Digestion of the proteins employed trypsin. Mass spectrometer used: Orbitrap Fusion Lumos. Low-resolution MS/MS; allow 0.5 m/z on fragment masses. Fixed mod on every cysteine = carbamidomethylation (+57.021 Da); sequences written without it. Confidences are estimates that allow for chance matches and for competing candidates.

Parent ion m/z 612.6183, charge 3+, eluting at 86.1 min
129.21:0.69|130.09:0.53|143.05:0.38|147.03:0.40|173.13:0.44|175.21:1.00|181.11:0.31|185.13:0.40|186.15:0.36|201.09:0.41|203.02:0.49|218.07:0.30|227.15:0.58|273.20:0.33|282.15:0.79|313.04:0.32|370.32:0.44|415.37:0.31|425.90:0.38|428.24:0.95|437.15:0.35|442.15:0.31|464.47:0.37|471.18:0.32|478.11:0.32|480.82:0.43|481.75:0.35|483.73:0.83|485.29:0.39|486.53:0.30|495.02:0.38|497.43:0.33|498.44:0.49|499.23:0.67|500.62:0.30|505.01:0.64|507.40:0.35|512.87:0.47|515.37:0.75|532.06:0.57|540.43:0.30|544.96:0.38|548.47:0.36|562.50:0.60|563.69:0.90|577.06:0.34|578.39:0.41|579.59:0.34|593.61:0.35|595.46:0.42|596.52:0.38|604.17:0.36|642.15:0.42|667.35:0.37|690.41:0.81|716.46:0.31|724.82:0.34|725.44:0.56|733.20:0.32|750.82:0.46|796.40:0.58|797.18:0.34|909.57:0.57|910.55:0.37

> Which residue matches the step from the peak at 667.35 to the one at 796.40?
Peak-to-peak difference 129.05; matches glutamate (E), residue mass 129.04.

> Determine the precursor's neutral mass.
It is 1834.833 Da, since (m/z − 1.00728) × 3 gives that value.

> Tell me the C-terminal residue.
It is arginine (R).

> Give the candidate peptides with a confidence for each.
1. MASS[Phospho]PTGSKLEYSLER - 0.90

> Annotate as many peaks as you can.
175.21: y1 | 203.02: b2 | 464.47: b9 2+ | 642.15: y11 2+ | 667.35: y5 | 690.41: y12 2+ | 796.40: y6 | 909.57: y7 | 910.55: y7 isotope

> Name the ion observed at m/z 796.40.
Identity of m/z 796.40: y6 - the last 6 residues (EYSLER), charge 1+.

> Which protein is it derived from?
Serine/threonine-protein kinase PSK1 (PSK1, P31374), residues 605 to 620.

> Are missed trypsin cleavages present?
Yes, 1; the enzyme did not cut after K9.